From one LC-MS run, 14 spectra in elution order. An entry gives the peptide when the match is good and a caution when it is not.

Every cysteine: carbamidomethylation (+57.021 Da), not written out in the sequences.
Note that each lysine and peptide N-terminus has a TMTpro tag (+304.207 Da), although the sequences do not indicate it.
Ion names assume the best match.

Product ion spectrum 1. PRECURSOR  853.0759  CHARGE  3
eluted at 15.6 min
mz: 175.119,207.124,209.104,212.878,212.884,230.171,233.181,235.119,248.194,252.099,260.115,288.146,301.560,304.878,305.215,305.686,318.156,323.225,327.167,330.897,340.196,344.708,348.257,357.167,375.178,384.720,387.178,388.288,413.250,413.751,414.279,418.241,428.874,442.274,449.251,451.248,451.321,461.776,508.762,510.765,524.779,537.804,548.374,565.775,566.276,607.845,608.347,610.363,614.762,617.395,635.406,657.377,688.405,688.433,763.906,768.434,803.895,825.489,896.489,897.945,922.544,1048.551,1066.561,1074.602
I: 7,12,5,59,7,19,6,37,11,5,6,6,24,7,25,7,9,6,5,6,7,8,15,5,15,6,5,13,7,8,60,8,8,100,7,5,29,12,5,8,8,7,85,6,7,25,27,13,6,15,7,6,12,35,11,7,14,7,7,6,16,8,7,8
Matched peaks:
internal-PH-CO 207.124
internal-HA 209.104
internal-PH 235.119
intact tag 305.215
b3 2+ 305.686
internal-PASA 327.167
b4-H2O 2+ 340.196
b5 2+ 384.720
y5-H3PO4 2+ 413.250
y5-H3PO4 2+ isotope 413.751
a1 414.279
b1 442.274
y1 451.321
y6-H3PO4 2+ 461.776
y6 2+ 510.765
y2 548.374
b3 610.363
y3-H3PO4 617.395
y4-H3PO4 688.433
b5 768.434
y5-H3PO4 825.489
b6 896.489
y6-H3PO4 922.544
b8-H2O 1066.561
Hits: {"HPASAQSTPSST[Phospho]PHAS[Phospho]PK isolated at M+1": "very low", "HPASAQST[Phospho]PSSTPHAS[Phospho]PK isolated at M+1": "very low", "HPASAQS[Phospho]TPSSTPHAS[Phospho]PK isolated at M+1": "very low", "HPASAQSTPS[Phospho]STPHAS[Phospho]PK isolated at M+1": "very low"}
Positional isomers that this scan does not fully resolve.

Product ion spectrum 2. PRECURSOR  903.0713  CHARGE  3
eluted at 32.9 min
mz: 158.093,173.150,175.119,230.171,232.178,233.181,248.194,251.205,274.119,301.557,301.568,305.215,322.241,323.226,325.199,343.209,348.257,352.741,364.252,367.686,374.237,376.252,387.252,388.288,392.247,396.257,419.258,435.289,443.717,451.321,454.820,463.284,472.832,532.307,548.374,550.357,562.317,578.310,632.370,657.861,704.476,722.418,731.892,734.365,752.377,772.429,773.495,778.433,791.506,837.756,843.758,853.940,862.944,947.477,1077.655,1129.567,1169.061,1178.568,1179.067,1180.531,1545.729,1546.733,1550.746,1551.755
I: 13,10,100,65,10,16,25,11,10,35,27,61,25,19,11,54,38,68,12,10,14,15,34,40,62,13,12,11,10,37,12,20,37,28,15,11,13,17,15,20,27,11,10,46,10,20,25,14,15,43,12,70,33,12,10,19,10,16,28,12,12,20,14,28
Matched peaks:
y1-NH3 158.093
y1 175.119
intact tag 305.215
y3 2+ 352.741
a1 364.252
y4-H3PO4 2+ 387.252
b1 392.247
a2 435.289
b2 463.284
b3-H3PO4 532.307
y3 704.476
b5-H3PO4 734.365
y4-H3PO4 773.495
b9-H3PO4 1180.531
Hits: {"SAS[Phospho]SDTSEELNSQDS[Phospho]PKR isolated at M+1": "very low", "SASSDT[Phospho]SEELN[Deamidated]S[Phospho]QDSPKR": "very low", "SASS[Phospho]DTSEELNSQDS[Phospho]PKR isolated at M+1": "very low", "SAS[Phospho]SDTSEELNS[Phospho]QDSPKR isolated at M+1": "very low"}

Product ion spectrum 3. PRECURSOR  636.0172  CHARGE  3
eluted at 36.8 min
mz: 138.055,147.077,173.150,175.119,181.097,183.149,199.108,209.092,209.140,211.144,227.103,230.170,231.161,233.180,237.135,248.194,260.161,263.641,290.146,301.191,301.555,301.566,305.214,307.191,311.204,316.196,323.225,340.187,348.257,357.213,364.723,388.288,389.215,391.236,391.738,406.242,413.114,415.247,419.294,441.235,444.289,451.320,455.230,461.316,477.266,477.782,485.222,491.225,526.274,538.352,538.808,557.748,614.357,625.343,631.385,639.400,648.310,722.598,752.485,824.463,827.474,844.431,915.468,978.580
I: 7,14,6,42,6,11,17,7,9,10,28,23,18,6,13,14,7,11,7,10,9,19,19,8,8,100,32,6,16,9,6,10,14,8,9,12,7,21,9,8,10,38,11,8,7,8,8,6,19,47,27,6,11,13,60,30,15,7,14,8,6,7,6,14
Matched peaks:
b1 2+ 231.161
intact tag 305.214
b3-H3PO4 2+ 316.196
internal-PEL 340.187
b4-H3PO4 2+ 364.723
b5-H3PO4 2+ 415.247
internal-TPEL 441.235
y1 451.320
b5-H2O 2+ 455.230
b1 461.316
y2 538.352
b3-H3PO4 631.385
y3 639.400
y4 752.485
y6 978.580
Hits: {"RST[Phospho]PTPELTSK isolated at M+1": "high", "RS[Phospho]TPTPELTSK isolated at M+1": "very low"}
Positional isomers that this scan does not fully resolve.

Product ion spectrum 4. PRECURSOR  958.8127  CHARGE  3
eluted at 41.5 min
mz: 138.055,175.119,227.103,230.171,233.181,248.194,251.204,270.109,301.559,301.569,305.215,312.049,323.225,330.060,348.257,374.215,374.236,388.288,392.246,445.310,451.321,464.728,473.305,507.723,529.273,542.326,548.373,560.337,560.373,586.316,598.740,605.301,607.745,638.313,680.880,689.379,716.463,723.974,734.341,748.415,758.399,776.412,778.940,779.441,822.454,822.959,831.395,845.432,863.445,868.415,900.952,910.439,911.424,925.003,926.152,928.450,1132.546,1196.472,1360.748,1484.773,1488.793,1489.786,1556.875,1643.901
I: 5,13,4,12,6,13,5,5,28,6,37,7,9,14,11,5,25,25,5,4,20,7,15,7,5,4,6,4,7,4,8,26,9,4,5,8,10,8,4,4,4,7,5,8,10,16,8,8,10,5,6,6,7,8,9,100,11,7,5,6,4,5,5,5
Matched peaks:
y1 175.119
internal-PE 227.103
internal-PGD 270.109
intact tag 305.215
y4 374.215
b1 392.246
y10 2+ 464.728
b2-H2O 473.305
b3-H3PO4 560.337
y7 605.301
y11 2+ 680.880
b4-H3PO4 689.379
internal-SPVK 716.463
y8 734.341
b5-H3PO4 776.412
y13 2+ 778.940
y13 2+ isotope 779.441
y14 2+ 822.454
y14 2+ isotope 822.959
y9 831.395
b6-H3PO4 863.445
y10-H2O 910.439
y10-NH3 911.424
y10 928.450
b9-H3PO4 1132.546
y11 1360.748
y13 1556.875
y14 1643.901
Hits: {"SVS[Phospho]ESSPGDSPVKPPEGSSGAAR isolated at M+1": "low", "S[Phospho]VSESSPGDSPVKPPEGSSGAAR isolated at M+1": "very low", "SVSESS[Phospho]PGDSPVKPPEGSSGAAR isolated at M+1": "very low", "SVSES[Phospho]SPGDSPVKPPEGSSGAAR isolated at M+1": "very low"}
Positional isomers that this scan does not fully resolve.

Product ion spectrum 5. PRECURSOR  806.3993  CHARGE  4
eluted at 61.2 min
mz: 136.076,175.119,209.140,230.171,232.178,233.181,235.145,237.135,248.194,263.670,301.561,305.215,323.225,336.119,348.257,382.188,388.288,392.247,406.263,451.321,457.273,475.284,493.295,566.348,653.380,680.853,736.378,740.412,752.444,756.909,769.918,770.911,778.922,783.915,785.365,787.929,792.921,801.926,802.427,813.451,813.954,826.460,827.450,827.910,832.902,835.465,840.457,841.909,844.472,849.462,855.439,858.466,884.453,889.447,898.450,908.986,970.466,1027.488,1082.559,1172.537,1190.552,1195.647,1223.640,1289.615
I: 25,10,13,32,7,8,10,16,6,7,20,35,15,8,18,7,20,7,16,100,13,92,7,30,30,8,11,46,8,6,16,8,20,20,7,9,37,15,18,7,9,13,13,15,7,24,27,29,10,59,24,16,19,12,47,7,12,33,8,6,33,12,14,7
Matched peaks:
imm Y 136.076
internal-HV-CO 209.140
internal-HV 237.135
intact tag 305.215
internal-YGD 336.119
b1 406.263
y1 451.321
b2-H2O 475.284
b2 493.295
y2 566.348
y3 653.380
b13-H3PO4 2+ 736.378
y4 740.412
b13 2+ 785.365
b14-H3PO4 2+ 792.921
b14-H2O 2+ 832.902
b14 2+ 841.909
b15-H3PO4 2+ 849.462
y5 855.439
b15-H2O 2+ 889.447
b15 2+ 898.450
y6 970.466
y7 1027.488
y8-H2O 1172.537
y8 1190.552
y9 1289.615
Hits: {"TSPT[Phospho]SGEGTRPGGIIHVYGDDSSDK isolated at M+1": "very low", "TSPTS[Phospho]GEGTRPGGIIHVYGDDSSDK isolated at M+1": "very low", "TS[Phospho]PTSGEGTRPGGIIHVYGDDSSDK isolated at M+1": "very low", "TSPTSGEGT[Phospho]RPGGIIHVYGDDSSDK isolated at M+1": "very low"}
Positional isomers that this scan does not fully resolve.

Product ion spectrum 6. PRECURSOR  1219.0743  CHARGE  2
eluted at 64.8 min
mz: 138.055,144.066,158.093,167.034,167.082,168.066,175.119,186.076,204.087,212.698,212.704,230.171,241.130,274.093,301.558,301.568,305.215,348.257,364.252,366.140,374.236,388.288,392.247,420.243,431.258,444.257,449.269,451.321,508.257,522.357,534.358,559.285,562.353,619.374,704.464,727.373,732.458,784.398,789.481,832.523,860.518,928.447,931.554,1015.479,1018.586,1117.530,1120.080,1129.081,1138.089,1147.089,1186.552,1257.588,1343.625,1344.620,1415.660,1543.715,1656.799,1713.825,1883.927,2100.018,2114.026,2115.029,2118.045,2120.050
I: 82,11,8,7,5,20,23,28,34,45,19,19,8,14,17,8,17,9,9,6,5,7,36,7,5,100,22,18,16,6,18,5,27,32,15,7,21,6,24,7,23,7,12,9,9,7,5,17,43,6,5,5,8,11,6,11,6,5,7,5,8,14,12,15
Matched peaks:
y1-NH3 158.093
y1 175.119
intact tag 305.215
a1 364.252
b1 392.247
b2-H2O 431.258
y4-CH4SO 444.257
b2 449.269
y4 508.257
a3 534.358
y5-CH4SO 559.285
b3 562.353
b4 619.374
a5 704.464
y7-CH4SO 727.373
b5 732.458
y8-CH4SO 784.398
b6 789.481
a7 832.523
b7 860.518
y10-CH4SO 928.447
b8 931.554
y11-CH4SO 1015.479
b9 1018.586
Hits: {"SGLGLGAASAS[Phospho]TSGSGPADSVM[Oxidation]R isolated at M+1": "low", "SGLGLGAASAST[Phospho]SGSGPADSVM[Oxidation]R isolated at M+1": "very low", "SGLGLGAASASTS[Phospho]GSGPADSVM[Oxidation]R isolated at M+1": "very low", "SGLGLGAASASTSGS[Phospho]GPADSVM[Oxidation]R isolated at M+1": "very low"}
Positional isomers that this scan does not fully resolve.

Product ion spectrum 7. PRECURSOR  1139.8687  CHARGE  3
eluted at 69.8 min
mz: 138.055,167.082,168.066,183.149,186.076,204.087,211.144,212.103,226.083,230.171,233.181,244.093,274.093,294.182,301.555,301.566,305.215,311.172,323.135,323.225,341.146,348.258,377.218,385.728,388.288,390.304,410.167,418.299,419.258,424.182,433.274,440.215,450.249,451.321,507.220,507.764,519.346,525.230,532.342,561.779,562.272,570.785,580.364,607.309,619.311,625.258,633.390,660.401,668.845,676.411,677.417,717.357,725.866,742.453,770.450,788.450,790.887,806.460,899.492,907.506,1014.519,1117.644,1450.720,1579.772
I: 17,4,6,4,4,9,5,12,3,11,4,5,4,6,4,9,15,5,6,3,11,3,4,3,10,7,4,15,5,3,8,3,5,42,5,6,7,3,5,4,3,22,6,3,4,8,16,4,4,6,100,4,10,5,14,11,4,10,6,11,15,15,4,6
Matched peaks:
internal-PL-CO 183.149
internal-PL 211.144
internal-PN 212.103
internal-NE-H2O 226.083
internal-NE 244.093
intact tag 305.215
internal-PVN 311.172
internal-NEP-H2O 323.135
internal-NEP 341.146
b4-NH3 2+ 377.218
b4 2+ 385.728
a1 390.304
b1 418.299
internal-PVNE 440.215
b5 2+ 450.249
y1 451.321
b6 2+ 507.764
b2 519.346
b8-H3PO4 2+ 570.785
y2 580.364
b9-H3PO4 2+ 619.311
b3 633.390
b10-H3PO4 2+ 668.845
y3 677.417
b11-H3PO4 2+ 725.866
a4 742.453
b4 770.450
y4-H2O 788.450
y4 806.460
b5 899.492
y5 907.506
b6 1014.519
y7 1117.644
b11-H3PO4 1450.720
b12-H3PO4 1579.772
Hits: {"ITNHEDGS[Phospho]PVNEPNETT[Phospho]PLTEPEK isolated at M+1": "moderate", "ITNHEDGS[Phospho]PVNEPNET[Phospho]TPLTEPEK isolated at M+1": "very low"}
Positional isomers that this scan does not fully resolve.

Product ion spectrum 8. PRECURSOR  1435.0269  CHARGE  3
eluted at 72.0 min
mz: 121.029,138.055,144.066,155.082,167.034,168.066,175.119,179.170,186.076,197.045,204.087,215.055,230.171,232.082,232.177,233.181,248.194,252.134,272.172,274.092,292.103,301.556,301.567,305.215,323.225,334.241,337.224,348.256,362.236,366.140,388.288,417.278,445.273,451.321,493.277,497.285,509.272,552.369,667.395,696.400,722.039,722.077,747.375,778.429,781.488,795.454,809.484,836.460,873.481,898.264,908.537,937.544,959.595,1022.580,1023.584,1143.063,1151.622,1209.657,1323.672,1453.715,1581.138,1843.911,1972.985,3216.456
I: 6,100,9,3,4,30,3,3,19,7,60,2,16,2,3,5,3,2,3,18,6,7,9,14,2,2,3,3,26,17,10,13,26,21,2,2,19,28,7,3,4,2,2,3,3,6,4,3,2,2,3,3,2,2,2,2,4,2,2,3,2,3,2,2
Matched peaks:
internal-PPG 252.134
intact tag 305.215
a1 334.241
b1 362.236
b2-CH4SO 445.273
y1 451.321
internal-PPGLQ 493.277
b2 509.272
y2 552.369
y3 667.395
b5-CH4SO 696.400
y4-NH3 778.429
y4 795.454
b6-CH4SO 809.484
b6 873.481
y5 908.537
b7-CH4SO 937.544
y6 1022.580
y6 isotope 1023.584
y7 1151.622
y9 1323.672
Hits: {"GM[Oxidation]PPGLQGQS[Phospho]VSSGSSEIKSDDEGDENLQDTK isolated at M+2": "very low", "GM[Oxidation]PPGLQGQSVSSGSSEIKS[Phospho]DDEGDENLQDTK isolated at M+2": "very low", "GM[Oxidation]PPGLQGQSVS[Phospho]SGSSEIKSDDEGDENLQDTK isolated at M+2": "very low", "GM[Oxidation]PPGLQGQSVSSGSS[Phospho]EIKSDDEGDENLQDTK isolated at M+2": "very low"}
Positional isomers that this scan does not fully resolve.

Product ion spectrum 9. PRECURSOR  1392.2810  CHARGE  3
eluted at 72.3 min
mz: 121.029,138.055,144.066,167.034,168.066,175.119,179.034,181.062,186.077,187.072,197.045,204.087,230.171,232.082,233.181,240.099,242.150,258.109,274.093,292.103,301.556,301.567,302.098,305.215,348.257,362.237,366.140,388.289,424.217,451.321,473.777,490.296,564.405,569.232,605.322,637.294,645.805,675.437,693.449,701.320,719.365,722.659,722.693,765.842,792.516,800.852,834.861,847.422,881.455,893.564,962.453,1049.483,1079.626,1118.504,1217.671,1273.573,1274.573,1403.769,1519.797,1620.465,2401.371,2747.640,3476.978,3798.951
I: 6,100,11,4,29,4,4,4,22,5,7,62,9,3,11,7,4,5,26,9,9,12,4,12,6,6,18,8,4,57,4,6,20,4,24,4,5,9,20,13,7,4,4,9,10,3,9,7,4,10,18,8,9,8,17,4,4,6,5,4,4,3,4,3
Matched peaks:
internal-EAG-H2O 240.099
internal-EAG 258.109
internal-GED 302.098
intact tag 305.215
b1 362.237
y1 451.321
b2 490.296
y2 564.405
b3 605.322
b9 2+ 637.294
y3-H2O 675.437
y3 693.449
b10 2+ 701.320
b4 719.365
b11 2+ 765.842
y4 792.516
b12-NH3 2+ 800.852
b5 847.422
y5 893.564
b6 962.453
b7 1049.483
y7 1079.626
b8-H2O 1118.504
b9 1273.573
b9 isotope 1274.573
Hits: {"GQDNQDSSHQESSLQQEAGEDS[Phospho]VSS[Phospho]GETVELK isolated at M+1": "very low", "GQDNQDSSHQESSLQQEAGEDSVS[Phospho]S[Phospho]GETVELK isolated at M+1": "very low", "GQDNQDSSHQESS[Phospho]LQQEAGEDSVSS[Phospho]GETVELK isolated at M+1": "very low", "GQDNQDSSHQES[Phospho]SLQQEAGEDSVSS[Phospho]GETVELK isolated at M+1": "very low"}
Positional isomers that this scan does not fully resolve.

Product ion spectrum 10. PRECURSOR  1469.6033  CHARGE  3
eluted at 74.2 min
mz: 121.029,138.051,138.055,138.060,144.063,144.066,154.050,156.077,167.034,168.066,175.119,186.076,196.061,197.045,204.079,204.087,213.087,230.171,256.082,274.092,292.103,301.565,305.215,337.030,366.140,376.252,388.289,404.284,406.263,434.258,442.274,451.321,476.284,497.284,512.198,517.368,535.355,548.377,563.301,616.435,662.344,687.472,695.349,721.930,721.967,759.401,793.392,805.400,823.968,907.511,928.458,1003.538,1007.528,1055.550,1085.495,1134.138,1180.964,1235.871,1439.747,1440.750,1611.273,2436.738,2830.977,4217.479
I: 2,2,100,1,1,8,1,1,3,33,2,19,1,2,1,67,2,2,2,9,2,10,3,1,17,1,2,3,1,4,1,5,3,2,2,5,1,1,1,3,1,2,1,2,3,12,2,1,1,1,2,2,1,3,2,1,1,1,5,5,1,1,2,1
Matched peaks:
y1 175.119
intact tag 305.215
a1 406.263
b1 434.258
y4 476.284
b2 563.301
y6 662.344
y7 759.401
b4 793.392
y10-CH4SO 1055.550
b6 1085.495
Hits: {"EETEYEYSGSEEEDDSHGEEGEPSS[Phospho]IM[Oxidation]NVPGESTLR isolated at M+2": "very low", "EETEYEYSGSEEEDDSHGEEGEPS[Phospho]SIM[Oxidation]NVPGESTLR isolated at M+2": "very low", "EETEYEY[Phospho]SGSEEEDDSHGEEGEPSSIM[Oxidation]NVPGESTLR isolated at M+2": "very low", "EETEYEYS[Phospho]GSEEEDDSHGEEGEPSSIM[Oxidation]NVPGESTLR isolated at M+2": "very low"}
Positional isomers that this scan does not fully resolve.

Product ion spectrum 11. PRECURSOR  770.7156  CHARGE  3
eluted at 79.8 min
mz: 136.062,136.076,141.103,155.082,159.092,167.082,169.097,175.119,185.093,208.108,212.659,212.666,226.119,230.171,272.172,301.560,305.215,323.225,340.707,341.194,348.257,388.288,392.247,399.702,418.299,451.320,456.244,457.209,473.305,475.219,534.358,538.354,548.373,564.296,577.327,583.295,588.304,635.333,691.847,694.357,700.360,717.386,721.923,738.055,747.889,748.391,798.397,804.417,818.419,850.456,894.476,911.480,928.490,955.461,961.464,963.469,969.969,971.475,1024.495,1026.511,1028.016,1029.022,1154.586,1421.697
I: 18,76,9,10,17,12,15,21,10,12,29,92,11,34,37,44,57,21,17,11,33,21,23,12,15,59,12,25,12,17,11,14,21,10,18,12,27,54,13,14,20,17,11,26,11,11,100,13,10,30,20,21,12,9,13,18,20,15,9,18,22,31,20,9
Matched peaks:
imm Y 136.076
y1 175.119
y2 272.172
intact tag 305.215
y3-H3PO4 341.194
b4 635.333
b5 798.397
y9-H3PO4 894.476
b6 911.480
Hits: {"GSEGYLAATYPAVGQTS[Phospho]PR isolated at M+1": "high"}

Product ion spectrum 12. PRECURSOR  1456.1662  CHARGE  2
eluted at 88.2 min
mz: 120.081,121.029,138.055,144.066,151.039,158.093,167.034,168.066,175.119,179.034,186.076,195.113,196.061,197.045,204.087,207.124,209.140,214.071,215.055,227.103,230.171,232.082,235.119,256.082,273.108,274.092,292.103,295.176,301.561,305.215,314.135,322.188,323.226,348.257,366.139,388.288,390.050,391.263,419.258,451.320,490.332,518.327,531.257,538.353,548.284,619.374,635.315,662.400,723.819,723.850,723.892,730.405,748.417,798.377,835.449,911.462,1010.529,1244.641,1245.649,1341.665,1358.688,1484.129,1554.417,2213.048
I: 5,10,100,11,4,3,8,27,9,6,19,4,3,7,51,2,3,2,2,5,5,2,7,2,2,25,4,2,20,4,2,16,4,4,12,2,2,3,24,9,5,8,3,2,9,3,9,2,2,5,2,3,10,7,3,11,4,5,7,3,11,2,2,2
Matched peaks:
imm F 120.081
y1-NH3 158.093
y1 175.119
intact tag 305.215
internal-SPE 314.135
y2 322.188
a1 391.263
b1 419.258
a2 490.332
b2 518.327
y4-NH3 531.257
y4 548.284
b3 619.374
y5 635.315
b4-H2O 730.405
b4 748.417
y6 798.377
b5 835.449
y7 911.462
y8 1010.529
y10 1244.641
y10 isotope 1245.649
y11-NH3 1341.665
y11 1358.688
Hits: {"NVTESS[Phospho]SFSGGDNPHVLYSPEFR isolated at M+1": "low", "NVTESSS[Phospho]FSGGDNPHVLYSPEFR isolated at M+1": "very low", "NVTESSSFS[Phospho]GGDNPHVLYSPEFR isolated at M+1": "very low"}
Positional isomers that this scan does not fully resolve.

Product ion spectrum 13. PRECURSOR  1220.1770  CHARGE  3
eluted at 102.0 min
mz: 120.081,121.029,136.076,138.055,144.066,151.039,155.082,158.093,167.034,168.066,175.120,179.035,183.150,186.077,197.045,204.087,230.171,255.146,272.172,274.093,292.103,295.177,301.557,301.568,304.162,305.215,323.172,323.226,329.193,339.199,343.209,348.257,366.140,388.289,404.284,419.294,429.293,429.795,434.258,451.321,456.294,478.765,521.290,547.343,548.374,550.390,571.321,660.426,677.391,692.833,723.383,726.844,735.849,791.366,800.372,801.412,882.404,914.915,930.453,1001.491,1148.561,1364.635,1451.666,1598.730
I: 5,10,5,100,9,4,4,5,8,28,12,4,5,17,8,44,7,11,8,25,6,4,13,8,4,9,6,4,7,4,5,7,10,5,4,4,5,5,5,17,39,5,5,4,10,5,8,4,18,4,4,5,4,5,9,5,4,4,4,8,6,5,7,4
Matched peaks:
imm F 120.081
imm Y 136.076
y1-NH3 158.093
y1 175.120
y2-NH3 255.146
y2 272.172
intact tag 305.215
b3 2+ 339.199
y3 343.209
y4 456.294
y5 571.321
b3 677.391
y7 801.412
y8 930.453
y9 1001.491
y10 1148.561
y12 1364.635
y13 1451.666
y14 1598.730
Hits: {"RTDSTHSSNES[Phospho]EY[Phospho]TFSSEFAETEDIAPR isolated at M+1": "very low", "RTDSTHS[Phospho]SNES[Phospho]EYTFSSEFAETEDIAPR isolated at M+1": "very low", "RTDSTHSSNES[Phospho]EYT[Phospho]FSSEFAETEDIAPR isolated at M+1": "very low", "RTDSTHSSNESEY[Phospho]T[Phospho]FSSEFAETEDIAPR isolated at M+1": "very low"}
Positional isomers that this scan does not fully resolve.

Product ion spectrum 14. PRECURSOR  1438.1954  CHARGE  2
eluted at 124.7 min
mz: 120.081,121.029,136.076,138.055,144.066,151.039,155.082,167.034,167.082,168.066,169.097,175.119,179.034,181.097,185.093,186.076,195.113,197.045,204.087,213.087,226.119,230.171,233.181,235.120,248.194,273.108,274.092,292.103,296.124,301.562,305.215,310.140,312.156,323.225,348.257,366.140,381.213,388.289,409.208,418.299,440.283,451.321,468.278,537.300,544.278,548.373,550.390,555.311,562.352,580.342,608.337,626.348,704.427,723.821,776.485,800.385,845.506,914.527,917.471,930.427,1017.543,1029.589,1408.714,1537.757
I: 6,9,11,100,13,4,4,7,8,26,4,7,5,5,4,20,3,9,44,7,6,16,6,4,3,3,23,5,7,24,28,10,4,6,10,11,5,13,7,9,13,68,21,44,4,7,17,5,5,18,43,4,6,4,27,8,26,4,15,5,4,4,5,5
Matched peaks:
imm Y 136.076
intact tag 305.215
internal-PPD 310.140
internal-PDV 312.156
internal-PPDV 409.208
a1 440.283
y1 451.321
b1 468.278
b2-H3PO4 537.300
y2 550.390
b3-H3PO4 608.337
y4 776.485
y5-H3PO4 845.506
b6-H3PO4 917.471
y7-H3PO4 1029.589
Hits: {"YS[Phospho]APPDVYLDEIPSS[Phospho]PEVK isolated at M+1": "moderate", "YSAPPDVY[Phospho]LDEIPSS[Phospho]PEVK isolated at M+1": "very low"}
Positional isomers that this scan does not fully resolve.

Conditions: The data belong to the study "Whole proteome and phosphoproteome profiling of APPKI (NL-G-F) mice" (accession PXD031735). The biological material was derived from Mus musculus. Brain proteome and phosphoproteome of APP knock-in (NL-G-F) mice were profiled with TMT labelling and compared with wild type controls to understand molecular changes in amyloid pathology. Sample details: material: brain. Enzymatic digestion was performed using trypsin. Fragmentation was carried out by HCD, with Q Exactive HF as the instrument.